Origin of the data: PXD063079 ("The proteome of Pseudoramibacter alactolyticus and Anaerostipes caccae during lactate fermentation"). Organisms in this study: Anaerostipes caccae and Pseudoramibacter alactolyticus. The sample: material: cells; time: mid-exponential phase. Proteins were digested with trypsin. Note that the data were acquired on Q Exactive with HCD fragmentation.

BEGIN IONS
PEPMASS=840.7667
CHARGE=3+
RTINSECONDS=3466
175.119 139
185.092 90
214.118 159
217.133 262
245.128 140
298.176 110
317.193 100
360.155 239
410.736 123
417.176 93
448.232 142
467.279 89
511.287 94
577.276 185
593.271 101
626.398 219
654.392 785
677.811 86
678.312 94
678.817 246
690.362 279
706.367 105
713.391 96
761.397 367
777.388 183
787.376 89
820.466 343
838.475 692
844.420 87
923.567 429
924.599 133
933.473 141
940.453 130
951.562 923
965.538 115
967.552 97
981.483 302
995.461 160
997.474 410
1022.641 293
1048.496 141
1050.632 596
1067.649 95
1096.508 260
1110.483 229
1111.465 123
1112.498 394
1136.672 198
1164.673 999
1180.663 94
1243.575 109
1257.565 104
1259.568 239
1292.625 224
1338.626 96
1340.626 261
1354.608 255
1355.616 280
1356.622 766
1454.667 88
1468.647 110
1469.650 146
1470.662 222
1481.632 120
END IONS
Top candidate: LIRDGVPSIVNPFDGYALEM(ox)AAR (confidence 0.99)
Modified residues: oxidation on M20
Elemental formula: C112H178N30O34S
Explained intensity: 69%
Backbone bonds with an ion: 13 of 22
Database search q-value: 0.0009
Protein: Electron transfer flavoprotein small subunit (etfB, E6MI06)
Neutral mass: 2519.278 Da
Order not fixed by the main ion series: L1-V6, P7-S8, A17-L18, E19-M20
Marked peaks:
ion	m/z
y1	175.119
int. PS	185.092
int. VN	214.118
int. PF-CO	217.133
int. PF	245.128
int. PSI	298.176
y3	317.193
int. PFD	360.155
b8-H2O 2+	410.736
int. PFDG	417.176
b9-H2O 2+	467.279
int. PSIVN	511.287
y5	593.271
a6	626.398
b6	654.392
y12 2+	678.817
y7-CH4SO	713.391
y7	777.388
b8-H2O	820.466
b8	838.475
a9	923.567
y9-CH4SO	933.473
y8	940.453
b9	951.562
y9	997.474
a10	1022.641
b10	1050.632
y10	1112.498
a11	1136.672
b11	1164.673
y11	1259.568
y12-CH4SO	1292.625
y12-H2O	1338.626
y12	1356.622
y13	1470.662